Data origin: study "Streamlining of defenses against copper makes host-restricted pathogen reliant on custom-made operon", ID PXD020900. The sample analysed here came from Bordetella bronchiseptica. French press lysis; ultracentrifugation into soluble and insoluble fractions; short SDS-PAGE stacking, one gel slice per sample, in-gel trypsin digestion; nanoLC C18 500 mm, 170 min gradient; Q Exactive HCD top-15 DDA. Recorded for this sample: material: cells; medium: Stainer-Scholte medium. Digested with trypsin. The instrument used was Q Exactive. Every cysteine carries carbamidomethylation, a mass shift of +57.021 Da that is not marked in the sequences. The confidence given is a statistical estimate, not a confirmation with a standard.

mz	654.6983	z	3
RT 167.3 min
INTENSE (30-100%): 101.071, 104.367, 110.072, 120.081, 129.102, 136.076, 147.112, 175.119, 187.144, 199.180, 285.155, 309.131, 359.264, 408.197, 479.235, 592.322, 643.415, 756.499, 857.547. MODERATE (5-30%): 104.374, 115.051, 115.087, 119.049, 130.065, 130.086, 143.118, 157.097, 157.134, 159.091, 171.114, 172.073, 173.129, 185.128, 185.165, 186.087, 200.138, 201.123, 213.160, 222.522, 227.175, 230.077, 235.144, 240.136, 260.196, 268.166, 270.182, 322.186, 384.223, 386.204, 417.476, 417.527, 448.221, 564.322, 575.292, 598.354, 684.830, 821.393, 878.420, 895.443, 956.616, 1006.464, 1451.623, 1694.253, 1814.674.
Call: GNHVALGGDGQVTLGNIVIK [99%]
Precursor mass error: +1.9 ppm | Backbone bonds with an ion: 14 of 19 | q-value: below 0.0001
Annotated peaks: [(101.071, "imm(Q)"), (110.072, "imm(H)"), (129.102, "y1-H2O"), (130.086, "y1-NH3"), (147.112, "y1"), (172.073, "b2"), (230.077, "int. GGD"), (260.196, "y2"), (285.155, "int. GQV"), (309.131, "b3"), (359.264, "y3"), (384.223, "int. GNIV"), (386.204, "int. GQVT"), (408.197, "b4"), (479.235, "b5"), (564.322, "a6"), (575.292, "b6-NH3"), (592.322, "b6"), (643.415, "y6"), (756.499, "y7"), (821.393, "b9"), (857.547, "y8"), (878.420, "b10"), (956.616, "y9"), (1006.464, "b11")]